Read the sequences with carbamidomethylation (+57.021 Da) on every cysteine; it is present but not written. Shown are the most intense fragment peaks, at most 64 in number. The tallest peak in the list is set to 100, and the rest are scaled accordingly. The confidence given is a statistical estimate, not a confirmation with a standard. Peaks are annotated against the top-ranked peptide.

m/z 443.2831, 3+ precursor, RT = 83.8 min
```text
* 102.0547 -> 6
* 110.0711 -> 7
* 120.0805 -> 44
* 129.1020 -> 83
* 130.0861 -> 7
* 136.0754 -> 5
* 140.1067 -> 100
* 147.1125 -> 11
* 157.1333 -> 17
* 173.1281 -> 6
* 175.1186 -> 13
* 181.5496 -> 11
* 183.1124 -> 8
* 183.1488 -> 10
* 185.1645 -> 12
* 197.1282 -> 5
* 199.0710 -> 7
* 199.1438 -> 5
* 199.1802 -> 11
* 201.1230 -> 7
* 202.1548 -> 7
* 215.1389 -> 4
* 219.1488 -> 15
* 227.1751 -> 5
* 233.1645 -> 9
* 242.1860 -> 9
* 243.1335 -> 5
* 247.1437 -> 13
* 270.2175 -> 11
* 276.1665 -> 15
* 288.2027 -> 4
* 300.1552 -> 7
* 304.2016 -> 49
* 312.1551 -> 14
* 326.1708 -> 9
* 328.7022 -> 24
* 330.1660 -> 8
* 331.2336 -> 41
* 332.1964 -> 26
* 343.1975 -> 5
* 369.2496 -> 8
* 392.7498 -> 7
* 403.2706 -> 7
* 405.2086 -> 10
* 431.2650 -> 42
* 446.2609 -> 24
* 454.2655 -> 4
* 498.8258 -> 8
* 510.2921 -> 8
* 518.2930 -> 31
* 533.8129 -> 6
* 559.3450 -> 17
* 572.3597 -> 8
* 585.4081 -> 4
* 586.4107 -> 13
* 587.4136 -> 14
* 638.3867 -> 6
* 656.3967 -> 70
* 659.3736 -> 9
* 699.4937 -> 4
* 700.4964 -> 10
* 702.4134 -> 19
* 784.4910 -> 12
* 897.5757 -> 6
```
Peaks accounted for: 147.1125 is y1; 331.2336 is y2; 446.2609 is y3; 559.3450 is y4; 656.3967 is y5; 328.7022 is y5²⁺; 784.4910 is y6; 392.7498 is y6²⁺; 897.5757 is y7; 498.8258 is y8²⁺; 572.3597 is y9²⁺; 332.1964 is b2; 431.2650 is b3; 129.1020 is y1-H2O; 130.0861 is y1-NH3; 638.3867 is y5-H2O; 157.1333 is a1; 304.2016 is a2; 403.2706 is a3; 219.1488 is FV-CO internal; 242.1860 is IK internal; 247.1437 is FV internal; 300.1552 is DK(+56.03) internal; 326.1708 is PID internal; 454.2655 is KPID internal; 510.2921 is PIDK(+56.03) internal; 120.0805 is Imm-F
Top hit: K(+56.03)FVIKPIDK(+56.03)K, 0.85
Modifications: propionylation on K1 and propionylation on K9; Elemental formula: C65H110N14O15; Calculated mass: 1326.8275 Da; Precursor error: -0.0 ppm; Intensity explained: 57%; Bond coverage: 9 of 9; Residues whose order the peaks leave open: none

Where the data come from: The study covers Escherichia coli and Homo sapiens. The sample: strain: A549; material: cells; treatment: 4% formaldehyde fixation; dose: 1 mM labeling reagent; time: 30 min labeling; medium: Ham's F-12K with 10% FBS. Digest: trypsin. Precursors were fragmented using HCD; instrument: Orbitrap Eclipse.